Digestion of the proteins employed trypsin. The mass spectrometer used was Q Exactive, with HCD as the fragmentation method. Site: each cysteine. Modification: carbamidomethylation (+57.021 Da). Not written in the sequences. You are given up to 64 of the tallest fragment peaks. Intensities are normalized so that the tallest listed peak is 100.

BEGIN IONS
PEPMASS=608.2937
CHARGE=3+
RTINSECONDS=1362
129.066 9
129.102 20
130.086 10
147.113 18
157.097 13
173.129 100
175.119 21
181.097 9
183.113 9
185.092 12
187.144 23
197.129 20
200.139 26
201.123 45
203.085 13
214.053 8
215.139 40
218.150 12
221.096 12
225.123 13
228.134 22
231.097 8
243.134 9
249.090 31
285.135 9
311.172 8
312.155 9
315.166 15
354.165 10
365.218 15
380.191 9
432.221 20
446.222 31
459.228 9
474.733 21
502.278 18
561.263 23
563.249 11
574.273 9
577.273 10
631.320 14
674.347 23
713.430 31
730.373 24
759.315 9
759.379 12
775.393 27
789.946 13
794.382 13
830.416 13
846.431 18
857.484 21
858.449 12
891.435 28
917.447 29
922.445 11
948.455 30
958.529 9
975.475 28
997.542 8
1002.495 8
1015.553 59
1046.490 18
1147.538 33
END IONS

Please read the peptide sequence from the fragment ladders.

Converting the precursor at m/z 608.2937 (3+) to neutral mass gives 1821.859 Da.

y ions in order from the C-terminus, measured from water plus a proton (19.018):
y1 147.113: +128.095 = K
y2 218.150: +71.037 = A
y3 365.218: +147.068 = F
y4 502.278: +137.060 = H
y5 631.320: +129.042 = E
y6 759.379: +128.059 = Q
y7 830.416: +71.037 = A
y8 917.447: +87.031 = S
y9 1046.490: +129.043 = E
y10 1147.538: +101.048 = T
Step from the final y ion to the whole peptide (MH+): 675.33 = an open gap

Stepping through the b ions from the N-terminus, beginning from a proton (1.007):
b2 249.090: +248.083 = a gap that could be M(+15.99) + T
b? 563.249: +314.159 = a gap that could be K + W

Given the precursor mass, the b ion at 563.249 and the y ion at 1147.538 break bonds that are 113.09 apart: L/I

The steps fix <248.083><314.159>LTESAQEHFAK, where a mass stands for residues that they leave open. L stands for leucine or isoleucine, which have the same mass.

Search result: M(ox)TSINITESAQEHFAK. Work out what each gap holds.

248.083 Da is M(ox)T, whose residues add up to 248.083.
314.159 Da is SIN, whose residues add up to 314.159.
The whole peptide comes to 1821.857 Da, against 1821.859 measured.

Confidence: firm
Labelled peaks: y1 147.113 | y2 218.150 | y3 365.218 | y3++ 183.113 | y4 502.278 | y5 631.320 | y6 759.379 | y6++ 380.191 | y7 830.416 | y8 917.447 | y8++ 459.228 | y9 1046.490 | y10 1147.538 | y10++ 574.273 | b2 249.090 | b5 563.249 | y1-H2O 129.102 | y1-NH3 130.086 | y2-H2O 200.139 | y2-NH3 201.123 | b2-CH4SO 185.092 | a2 221.096 | int SIN 315.166
Likely co-fragmented peptide: TVGTGSPLQISR (2+), giving y1 175.119 | y6 713.430 | y8 857.484 | y9 958.529 | y10 1015.553